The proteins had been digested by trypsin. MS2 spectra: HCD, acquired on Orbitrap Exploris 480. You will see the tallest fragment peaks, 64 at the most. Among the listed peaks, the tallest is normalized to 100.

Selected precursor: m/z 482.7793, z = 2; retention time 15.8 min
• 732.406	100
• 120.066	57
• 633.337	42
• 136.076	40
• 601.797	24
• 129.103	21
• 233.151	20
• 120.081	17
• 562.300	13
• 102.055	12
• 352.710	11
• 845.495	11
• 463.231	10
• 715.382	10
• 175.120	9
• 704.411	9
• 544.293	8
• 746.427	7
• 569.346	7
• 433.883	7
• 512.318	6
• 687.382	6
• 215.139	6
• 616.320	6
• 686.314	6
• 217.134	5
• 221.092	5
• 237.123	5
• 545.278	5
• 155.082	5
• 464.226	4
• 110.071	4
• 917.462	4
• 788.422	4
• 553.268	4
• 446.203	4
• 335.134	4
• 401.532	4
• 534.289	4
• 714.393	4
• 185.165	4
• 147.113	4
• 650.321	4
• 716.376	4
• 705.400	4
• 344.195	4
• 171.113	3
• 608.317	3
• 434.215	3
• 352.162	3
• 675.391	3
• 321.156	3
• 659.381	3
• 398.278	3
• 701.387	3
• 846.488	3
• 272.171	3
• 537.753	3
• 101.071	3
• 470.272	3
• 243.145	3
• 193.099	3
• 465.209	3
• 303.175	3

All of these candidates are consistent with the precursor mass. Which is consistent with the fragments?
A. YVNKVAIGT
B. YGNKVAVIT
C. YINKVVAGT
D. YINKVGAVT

B
Matched b and y ion counts: 3 for A, 9 for B, 2 for C and 4 for D.

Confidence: 99%
Annotated peaks: b7 = 732.406 | y1 = 120.066 | b6 = 633.337 | imm Y = 136.076 | y2 = 233.151 | b5 = 562.300 | y1-H2O = 102.055 | b8 = 845.495 | b4 = 463.231 | b7-NH3 = 715.382 | a7 = 704.411 | b5-H2O = 544.293 | y2-H2O = 215.139 | b2 = 221.092 | b5-NH3 = 545.278 | b4-NH3 = 446.203 | b3 = 335.134 | b7-H2O = 714.393 | int(VA) = 171.113 | int(KVAV) = 398.278 | int(NK) = 243.145 | a2 = 193.099